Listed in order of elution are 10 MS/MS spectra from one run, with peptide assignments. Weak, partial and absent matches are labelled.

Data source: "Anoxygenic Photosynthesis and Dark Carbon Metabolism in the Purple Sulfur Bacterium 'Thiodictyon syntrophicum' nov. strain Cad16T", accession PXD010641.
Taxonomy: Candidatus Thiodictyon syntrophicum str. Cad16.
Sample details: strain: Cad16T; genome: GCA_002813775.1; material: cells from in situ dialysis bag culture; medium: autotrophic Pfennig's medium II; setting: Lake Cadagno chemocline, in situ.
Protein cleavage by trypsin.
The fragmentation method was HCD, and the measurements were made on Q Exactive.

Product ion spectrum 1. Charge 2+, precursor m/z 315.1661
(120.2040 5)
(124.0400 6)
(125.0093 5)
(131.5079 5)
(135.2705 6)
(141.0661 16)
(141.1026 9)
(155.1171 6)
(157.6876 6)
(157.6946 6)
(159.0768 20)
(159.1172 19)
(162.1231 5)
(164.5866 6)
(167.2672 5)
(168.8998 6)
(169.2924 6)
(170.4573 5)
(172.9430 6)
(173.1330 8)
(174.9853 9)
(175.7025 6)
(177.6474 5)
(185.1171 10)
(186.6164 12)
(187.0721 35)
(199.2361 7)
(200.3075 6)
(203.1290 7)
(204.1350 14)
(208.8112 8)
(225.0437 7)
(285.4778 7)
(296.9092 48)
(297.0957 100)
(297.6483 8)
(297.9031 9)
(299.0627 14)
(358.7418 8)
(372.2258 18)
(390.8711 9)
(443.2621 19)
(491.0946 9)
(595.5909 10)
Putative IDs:
* GEAPAGK (about even)
Explained peaks:
(120.2040 5) n/a
(124.0400 6) n/a
(125.0093 5) n/a
(131.5079 5) n/a
(135.2705 6) n/a
(141.0661 16) n/a
(141.1026 9) n/a
(155.1171 6) n/a
(157.6876 6) n/a
(157.6946 6) n/a
(159.0768 20) a2
(159.1172 19) n/a
(162.1231 5) n/a
(164.5866 6) n/a
(167.2672 5) n/a
(168.8998 6) n/a
(169.2924 6) n/a
(170.4573 5) n/a
(172.9430 6) n/a
(173.1330 8) n/a
(174.9853 9) n/a
(175.7025 6) n/a
(177.6474 5) n/a
(185.1171 10) n/a
(186.6164 12) y4^2
(187.0721 35) b2
(199.2361 7) n/a
(200.3075 6) n/a
(203.1290 7) n/a
(204.1350 14) y2
(208.8112 8) n/a
(225.0437 7) n/a
(285.4778 7) n/a
(296.9092 48) n/a
(297.0957 100) n/a
(297.6483 8) n/a
(297.9031 9) n/a
(299.0627 14) n/a
(358.7418 8) n/a
(372.2258 18) y4
(390.8711 9) n/a
(443.2621 19) y5
(491.0946 9) n/a
(595.5909 10) n/a

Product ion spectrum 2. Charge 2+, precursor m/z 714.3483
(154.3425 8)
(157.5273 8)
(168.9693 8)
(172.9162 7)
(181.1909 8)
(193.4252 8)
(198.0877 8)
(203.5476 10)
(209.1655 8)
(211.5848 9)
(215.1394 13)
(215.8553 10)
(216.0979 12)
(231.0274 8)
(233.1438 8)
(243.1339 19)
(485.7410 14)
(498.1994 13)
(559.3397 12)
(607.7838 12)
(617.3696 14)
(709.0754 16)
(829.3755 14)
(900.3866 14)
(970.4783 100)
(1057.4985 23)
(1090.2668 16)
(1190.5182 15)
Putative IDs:
* LEQSPEANAGQQR (more likely than not)
Explained peaks:
(154.3425 8) n/a
(157.5273 8) n/a
(168.9693 8) n/a
(172.9162 7) n/a
(181.1909 8) n/a
(193.4252 8) n/a
(198.0877 8) internal QS-18
(203.5476 10) n/a
(209.1655 8) n/a
(211.5848 9) n/a
(215.1394 13) a2
(215.8553 10) n/a
(216.0979 12) internal QS
(231.0274 8) n/a
(233.1438 8) n/a
(243.1339 19) b2
(485.7410 14) y9^2
(498.1994 13) n/a
(559.3397 12) n/a
(607.7838 12) n/a
(617.3696 14) n/a
(709.0754 16) n/a
(829.3755 14) n/a
(900.3866 14) n/a
(970.4783 100) y9
(1057.4985 23) y10
(1090.2668 16) n/a
(1190.5182 15) n/a

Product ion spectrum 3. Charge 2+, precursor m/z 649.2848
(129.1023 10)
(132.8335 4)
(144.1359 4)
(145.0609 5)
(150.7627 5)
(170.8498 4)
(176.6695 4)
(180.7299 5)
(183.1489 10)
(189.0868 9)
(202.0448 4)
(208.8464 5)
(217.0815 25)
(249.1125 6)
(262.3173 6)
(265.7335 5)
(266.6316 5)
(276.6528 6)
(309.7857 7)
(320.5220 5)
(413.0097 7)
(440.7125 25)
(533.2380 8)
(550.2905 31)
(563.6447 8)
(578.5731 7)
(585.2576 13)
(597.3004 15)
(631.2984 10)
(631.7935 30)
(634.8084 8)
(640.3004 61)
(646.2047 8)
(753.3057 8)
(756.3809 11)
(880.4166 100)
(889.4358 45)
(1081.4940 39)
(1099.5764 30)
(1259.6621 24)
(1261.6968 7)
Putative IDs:
* SEGGSPGEGYTTR (about even)
Explained peaks:
(129.1023 10) n/a
(132.8335 4) n/a
(144.1359 4) n/a
(145.0609 5) n/a
(150.7627 5) n/a
(170.8498 4) n/a
(176.6695 4) n/a
(180.7299 5) n/a
(183.1489 10) n/a
(189.0868 9) a2
(202.0448 4) n/a
(208.8464 5) n/a
(217.0815 25) b2
(249.1125 6) n/a
(262.3173 6) n/a
(265.7335 5) n/a
(266.6316 5) n/a
(276.6528 6) n/a
(309.7857 7) n/a
(320.5220 5) n/a
(413.0097 7) n/a
(440.7125 25) y8^2
(533.2380 8) n/a
(550.2905 31) n/a
(563.6447 8) n/a
(578.5731 7) n/a
(585.2576 13) n/a
(597.3004 15) y5
(631.2984 10) n/a
(631.7935 30) n/a
(634.8084 8) n/a
(640.3004 61) n/a
(646.2047 8) n/a
(753.3057 8) n/a
(756.3809 11) n/a
(880.4166 100) y8
(889.4358 45) n/a
(1081.4940 39) y11
(1099.5764 30) n/a
(1259.6621 24) n/a
(1261.6968 7) n/a

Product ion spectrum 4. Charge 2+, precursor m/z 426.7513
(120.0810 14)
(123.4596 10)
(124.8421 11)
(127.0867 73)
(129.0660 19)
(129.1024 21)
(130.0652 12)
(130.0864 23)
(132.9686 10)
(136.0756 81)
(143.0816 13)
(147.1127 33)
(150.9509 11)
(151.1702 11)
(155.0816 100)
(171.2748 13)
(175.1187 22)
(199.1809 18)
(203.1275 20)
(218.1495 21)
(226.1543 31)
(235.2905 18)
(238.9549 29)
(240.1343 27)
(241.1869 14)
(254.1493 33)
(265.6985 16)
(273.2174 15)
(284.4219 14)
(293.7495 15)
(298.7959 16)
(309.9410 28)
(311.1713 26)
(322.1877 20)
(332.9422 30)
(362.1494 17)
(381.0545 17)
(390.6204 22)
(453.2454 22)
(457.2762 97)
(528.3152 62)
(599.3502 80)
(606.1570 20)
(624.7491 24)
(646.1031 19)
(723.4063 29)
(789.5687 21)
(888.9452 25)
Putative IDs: no confident match

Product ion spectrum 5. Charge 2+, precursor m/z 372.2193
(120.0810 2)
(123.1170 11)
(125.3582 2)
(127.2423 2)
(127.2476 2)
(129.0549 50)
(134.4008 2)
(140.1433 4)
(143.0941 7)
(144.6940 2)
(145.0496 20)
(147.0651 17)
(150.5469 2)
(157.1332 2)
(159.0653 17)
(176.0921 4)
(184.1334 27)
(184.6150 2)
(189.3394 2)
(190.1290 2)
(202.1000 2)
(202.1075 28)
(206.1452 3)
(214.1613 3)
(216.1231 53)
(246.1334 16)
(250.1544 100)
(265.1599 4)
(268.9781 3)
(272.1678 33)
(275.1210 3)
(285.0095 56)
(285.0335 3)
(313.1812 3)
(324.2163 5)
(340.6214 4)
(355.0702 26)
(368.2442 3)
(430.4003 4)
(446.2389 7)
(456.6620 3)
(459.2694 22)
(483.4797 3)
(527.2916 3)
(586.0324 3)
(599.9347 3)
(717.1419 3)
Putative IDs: unassigned

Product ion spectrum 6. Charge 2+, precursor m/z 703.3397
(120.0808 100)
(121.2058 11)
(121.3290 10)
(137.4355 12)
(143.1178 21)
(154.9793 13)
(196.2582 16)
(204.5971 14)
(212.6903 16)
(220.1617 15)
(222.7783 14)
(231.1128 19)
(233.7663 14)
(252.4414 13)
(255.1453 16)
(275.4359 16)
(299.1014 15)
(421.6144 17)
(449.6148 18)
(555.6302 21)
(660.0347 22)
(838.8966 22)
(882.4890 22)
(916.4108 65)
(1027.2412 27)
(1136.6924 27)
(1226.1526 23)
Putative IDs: not identified

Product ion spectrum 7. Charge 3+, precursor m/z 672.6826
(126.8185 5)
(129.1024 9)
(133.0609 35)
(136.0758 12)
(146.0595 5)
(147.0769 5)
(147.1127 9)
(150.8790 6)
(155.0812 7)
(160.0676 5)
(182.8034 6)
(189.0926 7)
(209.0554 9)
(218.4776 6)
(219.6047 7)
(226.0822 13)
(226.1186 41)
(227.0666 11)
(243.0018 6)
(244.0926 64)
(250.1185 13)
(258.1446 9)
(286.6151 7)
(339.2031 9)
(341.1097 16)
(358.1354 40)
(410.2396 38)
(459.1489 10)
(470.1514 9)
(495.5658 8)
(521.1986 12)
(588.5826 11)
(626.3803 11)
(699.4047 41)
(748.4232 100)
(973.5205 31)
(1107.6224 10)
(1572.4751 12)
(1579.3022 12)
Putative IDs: unknown

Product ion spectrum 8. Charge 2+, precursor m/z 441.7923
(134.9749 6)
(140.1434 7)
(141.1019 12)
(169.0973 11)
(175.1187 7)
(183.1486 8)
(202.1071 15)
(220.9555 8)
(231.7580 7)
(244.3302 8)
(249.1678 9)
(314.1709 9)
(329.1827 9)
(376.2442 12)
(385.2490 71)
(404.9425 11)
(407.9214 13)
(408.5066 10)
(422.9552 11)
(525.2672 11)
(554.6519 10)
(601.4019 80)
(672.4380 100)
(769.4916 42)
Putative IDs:
* LPATIVLR (highly likely)
Explained peaks:
(134.9749 6) n/a
(140.1434 7) n/a
(141.1019 12) internal PA-28
(169.0973 11) internal PA
(175.1187 7) y1
(183.1486 8) a2
(202.1071 15) n/a
(220.9555 8) n/a
(231.7580 7) n/a
(244.3302 8) n/a
(249.1678 9) n/a
(314.1709 9) n/a
(329.1827 9) n/a
(376.2442 12) y7-18^2
(385.2490 71) y7^2
(404.9425 11) n/a
(407.9214 13) n/a
(408.5066 10) n/a
(422.9552 11) n/a
(525.2672 11) n/a
(554.6519 10) n/a
(601.4019 80) y5
(672.4380 100) y6
(769.4916 42) y7

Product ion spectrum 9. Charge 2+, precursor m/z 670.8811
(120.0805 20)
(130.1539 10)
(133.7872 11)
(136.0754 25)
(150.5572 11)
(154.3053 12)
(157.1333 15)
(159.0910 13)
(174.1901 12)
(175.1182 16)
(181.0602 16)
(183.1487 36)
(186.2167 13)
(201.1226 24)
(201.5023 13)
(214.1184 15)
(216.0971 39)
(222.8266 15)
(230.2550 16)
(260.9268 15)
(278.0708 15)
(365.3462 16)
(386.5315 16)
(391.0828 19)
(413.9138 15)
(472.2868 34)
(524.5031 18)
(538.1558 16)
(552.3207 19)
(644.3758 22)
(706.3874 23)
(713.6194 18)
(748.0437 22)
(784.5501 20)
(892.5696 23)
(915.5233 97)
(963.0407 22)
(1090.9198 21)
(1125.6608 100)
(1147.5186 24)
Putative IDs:
* SQPLGTLAGEVLR (more likely than not)
Explained peaks:
(120.0805 20) n/a
(130.1539 10) n/a
(133.7872 11) n/a
(136.0754 25) n/a
(150.5572 11) n/a
(154.3053 12) n/a
(157.1333 15) n/a
(159.0910 13) n/a
(174.1901 12) n/a
(175.1182 16) y1
(181.0602 16) n/a
(183.1487 36) n/a
(186.2167 13) n/a
(201.1226 24) n/a
(201.5023 13) n/a
(214.1184 15) n/a
(216.0971 39) b2
(222.8266 15) n/a
(230.2550 16) n/a
(260.9268 15) n/a
(278.0708 15) n/a
(365.3462 16) n/a
(386.5315 16) n/a
(391.0828 19) n/a
(413.9138 15) n/a
(472.2868 34) n/a
(524.5031 18) n/a
(538.1558 16) n/a
(552.3207 19) n/a
(644.3758 22) y6
(706.3874 23) n/a
(713.6194 18) n/a
(748.0437 22) n/a
(784.5501 20) n/a
(892.5696 23) n/a
(915.5233 97) y9
(963.0407 22) n/a
(1090.9198 21) n/a
(1125.6608 100) y11
(1147.5186 24) n/a

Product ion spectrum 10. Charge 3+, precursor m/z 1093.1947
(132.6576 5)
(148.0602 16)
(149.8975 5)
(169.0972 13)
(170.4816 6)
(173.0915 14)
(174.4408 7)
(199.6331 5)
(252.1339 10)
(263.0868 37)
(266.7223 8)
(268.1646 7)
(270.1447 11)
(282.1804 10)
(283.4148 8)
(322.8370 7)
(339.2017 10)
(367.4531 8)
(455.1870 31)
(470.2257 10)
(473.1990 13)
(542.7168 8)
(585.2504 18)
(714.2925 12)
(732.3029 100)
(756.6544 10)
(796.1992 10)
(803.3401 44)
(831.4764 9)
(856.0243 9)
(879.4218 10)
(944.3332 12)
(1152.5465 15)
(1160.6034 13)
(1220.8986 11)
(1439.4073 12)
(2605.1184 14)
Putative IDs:
* GAGTDAPPADLDTLDVDAGPLASAAVIAPATAEDE (about even)
Explained peaks:
(132.6576 5) n/a
(148.0602 16) y1
(149.8975 5) n/a
(169.0972 13) internal AP
(170.4816 6) n/a
(173.0915 14) internal AT
(174.4408 7) n/a
(199.6331 5) n/a
(252.1339 10) internal PAT-18
(263.0868 37) y2
(266.7223 8) n/a
(268.1646 7) internal GPL
(270.1447 11) internal PAT
(282.1804 10) internal PLA
(283.4148 8) n/a
(322.8370 7) n/a
(339.2017 10) internal AGPL
(367.4531 8) n/a
(455.1870 31) b6-18
(470.2257 10) internal PATAE
(473.1990 13) b6
(542.7168 8) n/a
(585.2504 18) internal PATAED
(714.2925 12) y7-18
(732.3029 100) y7
(756.6544 10) n/a
(796.1992 10) n/a
(803.3401 44) y8
(831.4764 9) n/a
(856.0243 9) n/a
(879.4218 10) n/a
(944.3332 12) n/a
(1152.5465 15) n/a
(1160.6034 13) n/a
(1220.8986 11) n/a
(1439.4073 12) n/a
(2605.1184 14) n/a